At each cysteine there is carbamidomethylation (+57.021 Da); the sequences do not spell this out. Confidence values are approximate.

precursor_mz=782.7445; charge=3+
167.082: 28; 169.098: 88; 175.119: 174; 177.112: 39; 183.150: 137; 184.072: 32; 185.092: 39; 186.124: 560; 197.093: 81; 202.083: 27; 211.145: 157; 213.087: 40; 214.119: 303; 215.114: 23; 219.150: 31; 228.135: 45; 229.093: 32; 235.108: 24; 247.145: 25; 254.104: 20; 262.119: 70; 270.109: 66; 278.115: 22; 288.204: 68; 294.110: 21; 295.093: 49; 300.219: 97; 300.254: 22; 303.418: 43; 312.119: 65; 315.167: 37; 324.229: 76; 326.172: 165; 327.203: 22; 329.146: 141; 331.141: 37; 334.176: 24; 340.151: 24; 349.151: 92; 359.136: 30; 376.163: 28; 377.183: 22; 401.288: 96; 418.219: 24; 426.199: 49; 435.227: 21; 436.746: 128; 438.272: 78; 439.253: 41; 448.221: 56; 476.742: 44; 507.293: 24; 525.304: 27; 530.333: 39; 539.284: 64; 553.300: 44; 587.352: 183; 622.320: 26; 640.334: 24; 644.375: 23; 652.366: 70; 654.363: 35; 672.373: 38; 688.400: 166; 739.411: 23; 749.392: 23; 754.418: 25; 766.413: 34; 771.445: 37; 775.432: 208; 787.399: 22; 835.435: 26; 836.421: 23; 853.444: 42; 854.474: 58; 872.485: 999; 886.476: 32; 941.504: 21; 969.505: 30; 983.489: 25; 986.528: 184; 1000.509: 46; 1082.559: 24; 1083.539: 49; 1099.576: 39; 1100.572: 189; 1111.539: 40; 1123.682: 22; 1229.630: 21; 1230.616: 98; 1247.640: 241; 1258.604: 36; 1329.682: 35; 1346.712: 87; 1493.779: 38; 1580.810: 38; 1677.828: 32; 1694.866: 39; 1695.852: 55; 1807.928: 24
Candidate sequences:
1. NVDPIINSFVFNNPSTGELLR - 99%
Explained intensity: 84%
Backbone bonds with an ion: 19 of 20
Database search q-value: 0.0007
Protein: Haemolysin-type calcium binding-related domain-containing protein (NITINOP_3209, A0A0S4KVM6)
Neutral mass: 2345.212 Da
Order not shown by the fragments: N1-V2
Fragment annotation: 167.082 = int(PS-H2O), 175.119 = y1, 183.150 = int(PI-CO), 184.072 = int(NS-H2O), 185.092 = int(PS), 186.124 = a2, 197.093 = b2-NH3, 202.083 = int(NS), 211.145 = int(PI), 213.087 = int(DP), 214.119 = b2, 219.150 = int(FV-CO), 228.135 = int(IN), 229.093 = int(NN), 235.108 = int(SF), 247.145 = int(FV), 262.119 = int(FN), 288.204 = y2, 312.119 = b3-NH3, 315.167 = int(INS), 324.229 = int(PII), 326.172 = int(DPI), 329.146 = b3, 331.141 = int(NSF-H2O), 334.176 = int(SFV), 349.151 = int(NSF), 376.163 = int(FNN), 401.288 = y3, 426.199 = b4, 436.746 = y8^2+, 438.272 = int(PIIN), 439.253 = int(DPII), 448.221 = int(NSFV), 525.304 = int(PIINS), 530.333 = y4, 539.284 = b5, 587.352 = y5, 652.366 = b6, 672.373 = int(PIINSF), 688.400 = y6, 766.413 = b7, 775.432 = y7, 835.435 = b8-H2O, 836.421 = b8-NH3, 853.444 = b8, 854.474 = y8-H2O, 872.485 = y8, 969.505 = y9-NH3, 983.489 = b9-NH3, 986.528 = y9, 1000.509 = b9, 1082.559 = b10-NH3, 1083.539 = y10-NH3, 1099.576 = b10, 1100.572 = y10, 1229.630 = b11-NH3, 1230.616 = y11-NH3, 1247.640 = y11, 1329.682 = y12-NH3, 1346.712 = y12, 1493.779 = y13, 1580.810 = y14, 1677.828 = y15-NH3, 1694.866 = y15, 1807.928 = y16

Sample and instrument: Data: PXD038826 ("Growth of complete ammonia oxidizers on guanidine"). The sample was obtained from Candidatus Nitrospira inopinata. enzyme=trypsin. These are HCD spectra acquired on Q Exactive HF.